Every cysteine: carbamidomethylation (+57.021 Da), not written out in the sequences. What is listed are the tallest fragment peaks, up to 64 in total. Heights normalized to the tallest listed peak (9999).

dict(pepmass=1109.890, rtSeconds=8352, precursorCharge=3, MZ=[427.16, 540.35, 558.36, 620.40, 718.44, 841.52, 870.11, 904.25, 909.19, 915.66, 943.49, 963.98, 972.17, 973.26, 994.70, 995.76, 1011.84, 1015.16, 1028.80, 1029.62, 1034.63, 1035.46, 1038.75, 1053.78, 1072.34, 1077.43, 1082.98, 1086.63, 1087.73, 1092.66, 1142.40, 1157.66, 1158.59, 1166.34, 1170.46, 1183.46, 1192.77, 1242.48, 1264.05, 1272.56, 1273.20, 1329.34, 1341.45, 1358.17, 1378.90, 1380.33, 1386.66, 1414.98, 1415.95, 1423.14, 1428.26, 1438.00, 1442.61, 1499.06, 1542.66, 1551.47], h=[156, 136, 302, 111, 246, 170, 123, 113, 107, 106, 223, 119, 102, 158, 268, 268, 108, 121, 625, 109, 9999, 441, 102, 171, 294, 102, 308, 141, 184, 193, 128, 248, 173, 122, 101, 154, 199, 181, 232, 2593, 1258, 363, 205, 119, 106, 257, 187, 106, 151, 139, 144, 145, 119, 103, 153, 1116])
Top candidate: LIPMDTIPDNLDVFNKNETYYIVCAGGVR
Est. probability: 0.90
Share of listed intensity explained: 64%; Backbone bonds with an ion: 8 of 28; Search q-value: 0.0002; Neutral mass: 3326.648 Da; Residues the ladder does not order: P3-T6, P8-D12, V13-T19, Y21-I22, V23-R29
Peaks accounted for:
y7	718.44
y9	994.70
y10	1157.66
y17++	995.76
y22++	1272.56
y23++	1329.34
y27++	1551.47
y27+++	1034.63
y28+++	1072.34
y10 13C	1158.59

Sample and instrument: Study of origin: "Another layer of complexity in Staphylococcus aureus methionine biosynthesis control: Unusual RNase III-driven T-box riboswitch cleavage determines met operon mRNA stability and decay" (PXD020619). The sample is from Staphylococcus aureus subsp. aureus str. Newman. The digestion used trypsin. Acquired with CID fragmentation. Fragments were measured at unit resolution, so match them within 0.5 m/z.